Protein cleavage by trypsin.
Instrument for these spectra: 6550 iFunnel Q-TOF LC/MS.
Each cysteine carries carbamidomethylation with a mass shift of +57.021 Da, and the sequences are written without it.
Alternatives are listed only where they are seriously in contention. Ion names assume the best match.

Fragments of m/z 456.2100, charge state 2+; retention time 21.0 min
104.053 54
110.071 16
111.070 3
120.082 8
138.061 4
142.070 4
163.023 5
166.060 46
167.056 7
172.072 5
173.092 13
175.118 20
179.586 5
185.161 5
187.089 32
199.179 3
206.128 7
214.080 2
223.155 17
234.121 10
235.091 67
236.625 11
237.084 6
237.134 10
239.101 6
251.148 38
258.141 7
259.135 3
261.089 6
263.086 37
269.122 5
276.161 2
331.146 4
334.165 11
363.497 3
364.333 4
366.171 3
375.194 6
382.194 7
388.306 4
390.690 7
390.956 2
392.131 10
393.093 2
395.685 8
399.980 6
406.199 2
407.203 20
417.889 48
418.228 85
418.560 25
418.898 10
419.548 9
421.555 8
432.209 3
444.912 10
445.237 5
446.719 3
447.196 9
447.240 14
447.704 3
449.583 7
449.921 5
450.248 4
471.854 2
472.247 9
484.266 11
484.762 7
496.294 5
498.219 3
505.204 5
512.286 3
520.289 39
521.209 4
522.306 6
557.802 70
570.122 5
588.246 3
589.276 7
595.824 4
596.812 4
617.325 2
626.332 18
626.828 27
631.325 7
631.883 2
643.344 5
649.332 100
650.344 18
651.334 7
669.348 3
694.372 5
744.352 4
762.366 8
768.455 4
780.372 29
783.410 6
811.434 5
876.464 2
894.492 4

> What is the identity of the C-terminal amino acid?
Arginine, written R.

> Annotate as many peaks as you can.
104.05 → imm(M)
175.12 → y_1+
235.09 → a_2+
259.14 → y_2-NH3+
263.09 → b_2+
390.69 → y_6++
392.13 → b_3+
407.20 → y_3+
447.70 → precursor-NH3++
520.29 → y_4+
631.33 → y_5-H2O+
649.33 → y_5+
762.37 → y_6-H2O+
780.37 → y_6+

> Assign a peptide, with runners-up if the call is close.
1. MMEIMTR: confident

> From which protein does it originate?
Small ribosomal subunit protein eS1 (RPS3A, P61247), residues 168 to 174.

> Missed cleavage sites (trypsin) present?
No site was missed.